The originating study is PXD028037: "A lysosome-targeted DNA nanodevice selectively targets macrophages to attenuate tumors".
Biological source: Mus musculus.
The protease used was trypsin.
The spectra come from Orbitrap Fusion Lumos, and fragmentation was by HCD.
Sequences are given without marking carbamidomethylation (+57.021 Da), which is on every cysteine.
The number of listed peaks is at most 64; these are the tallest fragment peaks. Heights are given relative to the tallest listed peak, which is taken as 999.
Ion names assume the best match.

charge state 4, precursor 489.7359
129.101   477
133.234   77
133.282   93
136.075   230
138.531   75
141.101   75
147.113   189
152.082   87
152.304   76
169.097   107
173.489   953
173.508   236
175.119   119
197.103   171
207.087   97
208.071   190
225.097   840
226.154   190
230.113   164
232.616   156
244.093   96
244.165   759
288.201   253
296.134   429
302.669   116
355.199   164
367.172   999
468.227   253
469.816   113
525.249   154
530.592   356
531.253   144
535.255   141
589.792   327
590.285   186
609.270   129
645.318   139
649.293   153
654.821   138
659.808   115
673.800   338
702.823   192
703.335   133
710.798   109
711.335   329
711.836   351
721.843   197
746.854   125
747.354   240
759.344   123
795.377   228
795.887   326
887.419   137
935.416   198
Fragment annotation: {"y_1 +K": 147.113, "y_2 +P": 244.165, "y_7": 887.419, "y_9²⁺ +YK": 589.792, "y_11²⁺ +NE": 711.335, "y_12²⁺ +A": 746.854, "y_13²⁺ +P": 795.377, "y_13³⁺": 530.592, "b_2 +SH": 225.097, "b_3 +A": 296.134, "b_4 +A": 367.172, "b_5²⁺ +P": 232.616, "b_6 +A": 535.255, "y_1-H2O": 129.101, "y_2-H2O": 226.154, "y_3-H2O": 355.199, "y_11-NH3²⁺": 702.823, "b_2-H2O": 207.087, "b_11-H2O²⁺": 590.285, "a_2": 197.103, "internal AP-CO": 141.101, "internal AP": 169.097, "internal NE": 244.093, "internal PANEYK": 703.335, "immonium Y": 136.075, "y_11²⁺ M+1": 711.836}
Proposed peptide: SHAAPANEYKQDRDEPK, 0.99
Molecular formula: C82H126N26O30
Monoisotopic mass: 1954.9133 Da
Matched intensity: 58%
Bonds covered: 9 of 16
Protein match: Solute carrier family 4 (anion exchanger), member 1, adaptor protein (Slc4a1ap, E9Q585)
Location: 651-667
Taxon: Mus musculus
Order taken from the database: S1-H2, N7-E8, Y9-K10, Q11-E15